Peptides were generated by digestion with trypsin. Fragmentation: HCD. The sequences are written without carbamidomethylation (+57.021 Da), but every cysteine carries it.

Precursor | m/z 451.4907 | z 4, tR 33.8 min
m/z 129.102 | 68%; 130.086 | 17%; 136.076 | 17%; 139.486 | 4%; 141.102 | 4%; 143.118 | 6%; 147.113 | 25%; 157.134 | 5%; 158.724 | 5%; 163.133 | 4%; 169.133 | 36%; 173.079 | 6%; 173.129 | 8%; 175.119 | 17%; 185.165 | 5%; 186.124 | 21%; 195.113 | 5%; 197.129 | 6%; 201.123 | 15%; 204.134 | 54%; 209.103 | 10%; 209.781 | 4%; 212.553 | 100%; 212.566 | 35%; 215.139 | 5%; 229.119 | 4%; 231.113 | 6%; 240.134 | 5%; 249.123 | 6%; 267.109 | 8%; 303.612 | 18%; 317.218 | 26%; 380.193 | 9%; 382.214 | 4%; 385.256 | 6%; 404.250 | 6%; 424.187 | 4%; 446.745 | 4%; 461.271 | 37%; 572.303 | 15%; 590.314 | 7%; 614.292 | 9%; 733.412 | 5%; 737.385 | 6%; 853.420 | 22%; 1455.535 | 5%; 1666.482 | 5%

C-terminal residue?
K = lysine.

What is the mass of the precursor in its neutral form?
1801.934 Da. Working: subtract the proton mass 1.00728 from the m/z, then multiply by 4.

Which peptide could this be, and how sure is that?
#1 LEHAYKPVQFEGSLGK [99%]

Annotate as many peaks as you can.
- 129.10: y1-H2O+
- 130.09: y1-NH3+
- 136.08: imm(Y)
- 147.11: y1+
- 186.12: y2-H2O+
- 204.13: y2+
- 215.14: a2+
- 317.22: y3+
- 380.19: b3+
- 404.25: y4+
- 461.27: y5+
- 572.30: y6-H2O+
- 590.31: y6+
- 614.29: b5+
- 737.39: y7+